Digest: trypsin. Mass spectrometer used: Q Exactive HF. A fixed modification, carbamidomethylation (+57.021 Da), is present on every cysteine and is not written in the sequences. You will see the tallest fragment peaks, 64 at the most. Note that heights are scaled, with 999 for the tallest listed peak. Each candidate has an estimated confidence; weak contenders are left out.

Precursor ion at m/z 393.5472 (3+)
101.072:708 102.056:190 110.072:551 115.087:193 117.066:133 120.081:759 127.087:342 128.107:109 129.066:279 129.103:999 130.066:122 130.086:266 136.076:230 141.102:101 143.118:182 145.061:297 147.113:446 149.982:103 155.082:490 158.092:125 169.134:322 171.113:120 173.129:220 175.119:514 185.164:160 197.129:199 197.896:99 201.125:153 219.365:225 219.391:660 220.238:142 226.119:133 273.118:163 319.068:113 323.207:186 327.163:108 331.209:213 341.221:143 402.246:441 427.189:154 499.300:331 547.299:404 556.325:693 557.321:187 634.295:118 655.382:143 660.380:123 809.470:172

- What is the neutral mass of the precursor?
  A neutral mass of 1177.620 Da follows from (m/z − 1.00728) × 3.

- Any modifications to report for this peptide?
  Modifications to report: none.

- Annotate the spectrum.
  - 175.119: y1 +R
- 331.209: y3 +GV
- 402.246: y4 +A
- 499.300: y5 +P
- 556.325: y6 +G
- 655.382: y7 +V
- 809.470: y9 +GP
- 145.061: b2 +SG
- 273.118: b3 +Q
- 427.189: b5 +PG
- 158.092: y1-NH3
- 117.066: a2
- 226.119: int. GPA
- 101.072: Imm-Q

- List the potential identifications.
  - SGQPGPVGPAGVR [secure, 99%]

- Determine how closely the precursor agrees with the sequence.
  We calculate m/z 393.5474, so the error is -0.5 ppm.

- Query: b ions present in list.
  b2, b3 and b5.

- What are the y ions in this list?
  y1, y3, y4, y5, y6, y7 and y9.

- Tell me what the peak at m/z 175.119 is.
  The annotation at m/z 175.119 is y1, which stands for the last residue (R), charge 1+.